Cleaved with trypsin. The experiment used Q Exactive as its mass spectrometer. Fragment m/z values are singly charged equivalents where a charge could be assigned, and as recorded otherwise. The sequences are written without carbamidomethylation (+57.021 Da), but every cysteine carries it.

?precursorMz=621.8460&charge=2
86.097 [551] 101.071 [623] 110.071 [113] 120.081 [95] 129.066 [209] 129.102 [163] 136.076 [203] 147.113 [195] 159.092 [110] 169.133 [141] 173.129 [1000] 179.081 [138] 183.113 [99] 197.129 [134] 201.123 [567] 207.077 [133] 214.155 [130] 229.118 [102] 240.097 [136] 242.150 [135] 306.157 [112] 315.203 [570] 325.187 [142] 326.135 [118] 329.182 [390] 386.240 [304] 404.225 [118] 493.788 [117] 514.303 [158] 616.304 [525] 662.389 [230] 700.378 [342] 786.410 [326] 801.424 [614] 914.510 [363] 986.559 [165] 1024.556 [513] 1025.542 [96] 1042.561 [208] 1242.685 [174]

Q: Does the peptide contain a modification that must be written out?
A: None.

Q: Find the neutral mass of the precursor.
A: Result 1241.677 Da; calc: (m/z − 1.00728) × 2.

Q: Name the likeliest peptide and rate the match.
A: SIQLTWQAPAK
Reliability: very strong

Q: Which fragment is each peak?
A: a(2) (173.129), immonium Q (101.071), y(7) (801.424), y(3) (315.203), b(2) (201.123), immonium L/I (86.097), y(9)-H2O (1024.556), b(3) (329.182), y(8) (914.510), y(6) (700.378), y(4) (386.240), y(9) (1042.561), y(1) (147.113), prec (1242.685), y(1)-H2O (129.102), y(5) (514.303), internal IQ (242.150), internal IQ-CO (214.155), immonium W (159.092), b(2)-H2O (183.113), b(9) (1025.542)

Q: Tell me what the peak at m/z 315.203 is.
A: m/z 315.203 represents y(3), namely the last 3 residues (PAK), charge 1+.

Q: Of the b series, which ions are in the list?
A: b2, b3 and b9.